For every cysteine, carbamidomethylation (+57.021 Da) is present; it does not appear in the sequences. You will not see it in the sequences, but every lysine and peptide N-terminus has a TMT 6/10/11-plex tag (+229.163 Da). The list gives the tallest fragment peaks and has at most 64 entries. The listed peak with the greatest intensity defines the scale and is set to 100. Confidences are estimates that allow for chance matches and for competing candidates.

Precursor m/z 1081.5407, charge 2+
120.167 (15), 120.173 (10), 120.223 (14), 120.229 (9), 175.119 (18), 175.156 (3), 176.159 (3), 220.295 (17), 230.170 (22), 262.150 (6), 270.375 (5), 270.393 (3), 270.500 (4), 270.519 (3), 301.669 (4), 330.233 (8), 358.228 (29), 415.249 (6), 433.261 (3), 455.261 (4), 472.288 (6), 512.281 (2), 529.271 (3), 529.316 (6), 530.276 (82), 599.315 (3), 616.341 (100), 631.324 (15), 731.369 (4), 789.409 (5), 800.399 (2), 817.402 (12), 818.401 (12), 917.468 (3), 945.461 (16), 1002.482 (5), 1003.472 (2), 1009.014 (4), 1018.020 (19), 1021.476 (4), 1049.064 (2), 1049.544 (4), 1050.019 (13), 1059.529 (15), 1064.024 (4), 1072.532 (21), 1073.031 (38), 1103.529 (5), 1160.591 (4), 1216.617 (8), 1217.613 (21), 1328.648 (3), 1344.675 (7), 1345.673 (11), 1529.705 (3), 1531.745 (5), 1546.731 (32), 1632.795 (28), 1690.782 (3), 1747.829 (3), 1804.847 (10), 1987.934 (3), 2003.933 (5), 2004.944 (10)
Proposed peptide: QGDTWQGTLQSDSGPLSR
Probability correct: 99%
PTMs: only the fixed ones; Theoretical neutral mass: 2161.0603 Da; Precursor error: +3.0 ppm; Share of listed intensity explained: 75%; Bond coverage: 15 of 17; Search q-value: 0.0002; Observed mass: 2161.067 Da; Residues whose order the peaks leave open: S13-G14, P15-L16
Fragment matches: 175.119 y1, 262.150 y2, 472.288 y4, 616.341 y6, 731.369 y7, 818.401 y8, 1160.591 y11, 1217.613 y12, 1345.673 y13, 1531.745 y14, 1632.795 y15, 1747.829 y16, 1804.847 y17, 358.228 b1, 415.249 b2, 530.276 b3, 631.324 b4, 817.402 b5, 945.461 b6, 1002.482 b7, 1103.529 b8, 1216.617 b9, 1344.675 b10, 1546.731 b12, 1690.782 b14, 1987.934 b17, 455.261 y4-NH3, 512.281 y5-NH3, 599.315 y6-NH3, 1328.648 y13-NH3, 1529.705 b12-NH3, 330.233 a1, 789.409 a5, 917.468 a6, 1072.532 parent-H2O^2, 1073.031 parent-NH3^2, 230.170 whole tag

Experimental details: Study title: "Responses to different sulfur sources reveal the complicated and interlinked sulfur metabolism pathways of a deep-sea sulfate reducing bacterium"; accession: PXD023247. Organism: Oceanidesulfovibrio marinus. Sample conditions: run type: fraction series; strain: CS1; material: cells. Digest: trypsin. The fragmentation method was HCD, and the measurements were made on Q Exactive Plus.